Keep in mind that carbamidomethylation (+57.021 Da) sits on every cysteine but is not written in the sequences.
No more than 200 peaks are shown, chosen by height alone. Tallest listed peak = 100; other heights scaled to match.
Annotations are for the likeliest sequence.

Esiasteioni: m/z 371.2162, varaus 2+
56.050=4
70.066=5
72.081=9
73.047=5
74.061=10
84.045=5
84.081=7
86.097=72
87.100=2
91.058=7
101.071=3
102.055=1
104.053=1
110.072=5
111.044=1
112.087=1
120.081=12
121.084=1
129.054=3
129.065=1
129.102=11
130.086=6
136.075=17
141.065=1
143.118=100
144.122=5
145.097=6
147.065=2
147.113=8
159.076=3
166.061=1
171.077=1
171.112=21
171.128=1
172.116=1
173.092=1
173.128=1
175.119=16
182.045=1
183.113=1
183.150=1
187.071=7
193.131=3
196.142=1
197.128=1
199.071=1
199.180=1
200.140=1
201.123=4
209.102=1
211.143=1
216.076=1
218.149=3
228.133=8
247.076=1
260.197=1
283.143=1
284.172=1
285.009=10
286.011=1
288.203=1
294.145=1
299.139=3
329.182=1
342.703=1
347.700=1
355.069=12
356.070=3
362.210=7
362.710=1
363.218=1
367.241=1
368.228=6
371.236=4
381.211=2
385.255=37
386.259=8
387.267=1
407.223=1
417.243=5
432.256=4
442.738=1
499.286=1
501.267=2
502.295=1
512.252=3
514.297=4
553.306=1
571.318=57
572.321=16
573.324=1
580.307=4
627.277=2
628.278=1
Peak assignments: y1 175.119; y2 288.203; y3 385.255; y4 514.297; y5 571.318; y6^2 342.703; b2 171.112; b3 228.133; y3-18 367.241; y3-17 368.228; y5-18 553.306; a2 143.118; a3 200.140; precursor-18^2 362.210; int(GE-28) 159.076; int(PI-28) 183.150; int(GE) 187.071; int(PI) 211.143; immonium P 70.066; immonium E-18 84.045; immonium L/I 86.097; immonium E 102.055; immonium R-17 112.087; immonium L/I isotope 87.100; a2 isotope 144.122; b2 isotope 172.116; precursor-18^2 isotope 362.710; y3 isotope 386.259; y5 isotope 572.321; y5 2nd isotope 573.324
Call: GLGEPIR, toss-up; alternatively GLGEPLR, toss-up
Mass alone cannot separate the I and L versions.
Measured neutral mass: 740.418 Da

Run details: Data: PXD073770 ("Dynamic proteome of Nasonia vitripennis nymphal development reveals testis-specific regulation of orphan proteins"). The sample was taken from Nasonia vitripennis. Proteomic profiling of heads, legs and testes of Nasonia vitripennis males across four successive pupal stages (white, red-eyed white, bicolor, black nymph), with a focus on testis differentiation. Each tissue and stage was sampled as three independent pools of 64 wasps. Protease used: trypsin. Source instrument: Q Exactive HF.